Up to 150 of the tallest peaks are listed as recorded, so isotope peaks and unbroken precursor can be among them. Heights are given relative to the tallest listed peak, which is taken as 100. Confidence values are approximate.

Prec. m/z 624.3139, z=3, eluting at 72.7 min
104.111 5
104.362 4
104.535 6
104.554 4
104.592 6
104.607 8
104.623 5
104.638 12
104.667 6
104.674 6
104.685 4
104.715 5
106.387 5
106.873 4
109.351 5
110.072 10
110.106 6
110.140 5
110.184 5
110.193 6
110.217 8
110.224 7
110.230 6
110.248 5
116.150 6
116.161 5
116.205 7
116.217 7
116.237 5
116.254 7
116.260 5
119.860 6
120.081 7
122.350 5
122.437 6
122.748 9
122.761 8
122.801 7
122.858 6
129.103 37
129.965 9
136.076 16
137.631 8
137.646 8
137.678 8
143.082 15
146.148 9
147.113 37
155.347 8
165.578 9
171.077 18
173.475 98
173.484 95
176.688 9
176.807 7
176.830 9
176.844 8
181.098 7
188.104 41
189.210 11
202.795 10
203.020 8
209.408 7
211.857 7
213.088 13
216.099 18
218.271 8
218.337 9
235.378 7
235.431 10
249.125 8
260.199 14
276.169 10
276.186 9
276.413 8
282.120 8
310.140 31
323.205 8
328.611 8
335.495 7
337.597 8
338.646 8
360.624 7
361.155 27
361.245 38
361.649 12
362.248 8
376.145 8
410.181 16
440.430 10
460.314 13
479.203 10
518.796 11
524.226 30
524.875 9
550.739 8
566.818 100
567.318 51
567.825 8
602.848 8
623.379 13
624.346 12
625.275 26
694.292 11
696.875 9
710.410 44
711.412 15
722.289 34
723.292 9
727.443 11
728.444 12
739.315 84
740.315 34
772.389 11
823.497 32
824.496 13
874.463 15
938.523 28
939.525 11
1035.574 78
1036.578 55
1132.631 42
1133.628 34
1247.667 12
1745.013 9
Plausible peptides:
* NTGSHQNPPDLSYVTLK, high, 98%
Molecular formula: C81H127N23O28 | Error: -1.2 ppm | Cleavages seen: 10 of 16 | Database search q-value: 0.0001 | Protein: Formate dehydrogenase, beta subunit, putative (DVU_0588, Q72EJ0) | Organism: Nitratidesulfovibrio vulgaris | Measured neutral mass: 1869.920 Da | Order not shown by the fragments: N1-T2, G3-N7, S12-Y13
Ion assignments:
y1 +K	147.11
y2 +L	260.20
y3 +T	361.25
y4 +V	460.31
y6 +SY	710.41
y7 +L	823.50
y8 +D	938.52
y9 +P	1035.57
y10 +P	1132.63
y10(2+)	566.82
b2 +NT	216.10
b7	739.32
y1-18	129.10
b5-18	479.20
b7-17	722.29
b7-18(2+)	361.16
b7-17(2+)	361.65
a2	188.10
internal PD	213.09
internal GSH	282.12
internal PPD	310.14
internal GSHQ	410.18
imm(H)	110.07
imm(Y)	136.08
y3 M+1	362.25
y10(2+) M+1	567.32
y10(2+) M+2	567.83
y6 M+1	711.41
b7-17 M+1	723.29
b7 M+1	740.32
y7 M+1	824.50
y8 M+1	939.53
y9 M+1	1036.58
y10 M+1	1133.63

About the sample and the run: Derived from Nitratidesulfovibrio vulgaris str. Hildenborough. Sample details: strain: Hildenborough DSM 644; material: whole cell pellet; treatment: no sulfamethoxazole; dose: 0 µM; medium: hydrogen, acetate, sulfate; time: day 31, late stationary phase; extract: tryptic digest of crude extract. Proteins were subjected to digestion with trypsin. Peptides were fragmented with HCD and the spectra were recorded on Orbitrap Fusion.